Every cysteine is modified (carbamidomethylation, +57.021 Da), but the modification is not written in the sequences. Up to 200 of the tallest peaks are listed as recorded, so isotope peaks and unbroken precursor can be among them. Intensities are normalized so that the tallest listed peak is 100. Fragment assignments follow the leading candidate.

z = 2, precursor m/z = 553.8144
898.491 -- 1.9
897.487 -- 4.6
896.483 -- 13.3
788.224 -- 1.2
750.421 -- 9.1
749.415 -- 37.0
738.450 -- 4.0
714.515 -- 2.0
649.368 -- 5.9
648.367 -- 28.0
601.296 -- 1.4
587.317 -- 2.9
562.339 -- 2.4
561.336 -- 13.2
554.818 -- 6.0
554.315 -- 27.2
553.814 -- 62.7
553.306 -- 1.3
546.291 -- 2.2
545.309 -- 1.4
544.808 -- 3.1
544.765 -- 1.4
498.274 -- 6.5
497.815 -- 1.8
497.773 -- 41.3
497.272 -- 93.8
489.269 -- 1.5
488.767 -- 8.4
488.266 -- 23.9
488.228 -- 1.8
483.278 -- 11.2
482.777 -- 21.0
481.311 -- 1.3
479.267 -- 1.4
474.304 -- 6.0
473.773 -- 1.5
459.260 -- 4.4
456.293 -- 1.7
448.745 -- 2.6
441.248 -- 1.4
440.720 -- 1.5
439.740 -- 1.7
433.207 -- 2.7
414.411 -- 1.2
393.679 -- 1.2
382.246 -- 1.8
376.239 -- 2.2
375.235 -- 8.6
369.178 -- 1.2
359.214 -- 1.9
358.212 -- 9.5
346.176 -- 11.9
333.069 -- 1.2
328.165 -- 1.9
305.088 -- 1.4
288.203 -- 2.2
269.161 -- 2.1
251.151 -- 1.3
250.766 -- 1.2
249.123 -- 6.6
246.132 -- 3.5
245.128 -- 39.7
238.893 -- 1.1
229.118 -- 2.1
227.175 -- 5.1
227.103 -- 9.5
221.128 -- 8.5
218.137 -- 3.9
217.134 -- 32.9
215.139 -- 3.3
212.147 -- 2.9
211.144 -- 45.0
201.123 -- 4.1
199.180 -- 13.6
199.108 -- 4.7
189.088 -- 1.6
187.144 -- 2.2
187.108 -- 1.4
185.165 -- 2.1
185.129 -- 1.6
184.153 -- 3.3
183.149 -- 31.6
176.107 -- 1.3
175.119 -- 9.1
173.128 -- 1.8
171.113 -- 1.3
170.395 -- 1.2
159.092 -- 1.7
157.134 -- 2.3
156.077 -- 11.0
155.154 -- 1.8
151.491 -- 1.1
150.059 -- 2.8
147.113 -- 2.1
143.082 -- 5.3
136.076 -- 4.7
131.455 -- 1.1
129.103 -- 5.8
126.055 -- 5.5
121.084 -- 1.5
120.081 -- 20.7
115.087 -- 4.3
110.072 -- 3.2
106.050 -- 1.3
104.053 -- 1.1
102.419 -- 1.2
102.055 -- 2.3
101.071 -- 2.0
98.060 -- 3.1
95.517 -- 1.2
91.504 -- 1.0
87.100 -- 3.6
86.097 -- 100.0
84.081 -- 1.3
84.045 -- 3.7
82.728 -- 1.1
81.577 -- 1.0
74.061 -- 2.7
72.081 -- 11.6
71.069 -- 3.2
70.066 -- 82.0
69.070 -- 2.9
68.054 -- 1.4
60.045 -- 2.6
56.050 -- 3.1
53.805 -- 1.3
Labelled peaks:
60.045,immonium S
70.066,immonium P
71.069,immonium P+i
72.081,immonium V
74.061,immonium T
86.097,immonium L/I
87.100,immonium L/I+i
120.081,immonium F
121.084,immonium F+i
173.128,internal SL-CO
175.119,y1
183.149,a2
184.153,a2+i
187.108,internal SV
189.088,internal TS
201.123,internal SL
211.144,b2
212.147,b2+i
217.134,internal PF-CO
218.137,internal PF-CO+i
221.128,internal FT-CO
245.128,internal PF
246.132,internal PF+i
249.123,internal FT
288.203,y2
328.165,internal PFT-H2O
346.176,internal PFT
358.212,b3
359.214,b3+i
375.235,y3
376.239,y3+i
433.207,internal PFTS
439.740,y8-H2O(2+)
441.248,b4-H2O
448.745,y8(2+)
456.293,y4-H2O
459.260,b4
474.304,y4
488.266,y9-H2O(2+)
488.767,y9-H2O(2+)+i
489.269,y9-H2O(2+)+2i
497.272,y9(2+)
497.773,y9(2+)+i
498.274,y9(2+)+2i
544.808,precursor-H2O(2+)
545.309,precursor-H2O(2+)+i
546.291,b5
553.814,precursor(2+)
554.315,precursor(2+)+i
554.818,precursor(2+)+2i
561.336,y5
562.339,y5+i
648.367,y6
649.368,y6+i
749.415,y7
750.421,y7+i
896.483,y8
897.487,y8+i
898.491,y8+2i
Likeliest peptide: IPFTSSVSLR (confidence 99%)
Calculated monoisotopic mass: 1105.6132 Da | Error: +1.0 ppm | Precursor neutral mass: 1105.614 Da | Residues the ladder does not order: none

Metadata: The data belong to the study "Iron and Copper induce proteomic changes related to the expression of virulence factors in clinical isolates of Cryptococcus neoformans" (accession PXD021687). The origin of the sample is Cryptococcus neoformans VNI. Sample conditions: strain: clinical isolate 2807 (VNI); material: cytoplasmic protein extract of yeast cells; medium: minimal medium. The sample was digested using trypsin. Instrument used: Q Exactive HF.